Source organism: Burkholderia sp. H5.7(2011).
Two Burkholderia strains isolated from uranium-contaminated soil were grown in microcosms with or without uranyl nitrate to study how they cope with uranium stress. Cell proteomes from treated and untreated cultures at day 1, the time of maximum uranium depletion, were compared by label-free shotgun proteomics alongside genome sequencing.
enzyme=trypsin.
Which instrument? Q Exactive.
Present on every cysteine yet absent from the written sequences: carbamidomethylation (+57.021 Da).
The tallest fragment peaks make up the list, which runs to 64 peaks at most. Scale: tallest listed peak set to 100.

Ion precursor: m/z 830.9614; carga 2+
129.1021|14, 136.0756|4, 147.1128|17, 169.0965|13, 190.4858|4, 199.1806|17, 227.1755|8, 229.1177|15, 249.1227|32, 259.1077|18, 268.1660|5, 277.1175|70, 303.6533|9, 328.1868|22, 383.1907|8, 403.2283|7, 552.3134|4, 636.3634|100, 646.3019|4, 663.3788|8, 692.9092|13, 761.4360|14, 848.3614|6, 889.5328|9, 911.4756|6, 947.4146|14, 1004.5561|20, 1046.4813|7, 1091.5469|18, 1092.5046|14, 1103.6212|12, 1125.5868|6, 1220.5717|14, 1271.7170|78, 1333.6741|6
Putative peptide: EFIPAVDKGITETLK (0.99)
Calculated mass: 1659.9083 Da
Precursor mass error: -0.1 ppm
Matched intensity: 69%
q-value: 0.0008
Precursor neutral mass: 1659.908 Da
Assignments:
mz,ion
147.11,y1
761.44,y7
889.53,y8
1004.56,y9
1103.62,y10
552.31,y10(2+)
1271.72,y12
636.36,y12(2+)
692.91,y13(2+)
277.12,b2
129.10,y1-18
259.11,b2-18
249.12,a2
169.10,internal-PA
268.17,internal-PAV
383.19,internal-PAVD